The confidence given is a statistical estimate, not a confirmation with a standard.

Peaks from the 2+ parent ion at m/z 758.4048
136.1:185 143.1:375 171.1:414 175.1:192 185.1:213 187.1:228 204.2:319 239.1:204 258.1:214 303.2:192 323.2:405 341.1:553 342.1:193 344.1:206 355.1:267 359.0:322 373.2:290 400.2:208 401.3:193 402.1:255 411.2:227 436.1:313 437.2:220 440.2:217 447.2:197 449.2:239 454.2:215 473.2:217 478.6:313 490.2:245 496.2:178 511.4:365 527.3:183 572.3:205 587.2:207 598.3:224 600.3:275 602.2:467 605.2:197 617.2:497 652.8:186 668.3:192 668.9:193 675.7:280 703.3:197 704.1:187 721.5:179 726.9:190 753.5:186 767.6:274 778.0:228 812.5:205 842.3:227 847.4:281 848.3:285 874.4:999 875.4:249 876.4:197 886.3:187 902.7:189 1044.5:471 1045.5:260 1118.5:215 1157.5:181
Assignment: AVSTLGLN(deam)GGGDGLVGK, uncertain, 60%
Precursor neutral mass: 1514.795 Da
What each peak is:
143.1  a2
171.1  b2
187.1  y2-NH3
204.2  y2
258.1  b3
303.2  y3
341.1  b4-H2O
359.0  b4
454.2  b5-H2O
473.2  y5
874.4  y10
875.4  y10 13C
1044.5  y12
1045.5  y12 13C
1157.5  y13

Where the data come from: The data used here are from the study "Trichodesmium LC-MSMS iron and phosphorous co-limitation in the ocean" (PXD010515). Sample origin: Trichodesmium erythraeum IMS101. Sample conditions: strain: IMS101. The protease here was trypsin. Acquisition instrument: Orbitrap Fusion. The fragment scans are low resolution (about ±0.5 m/z).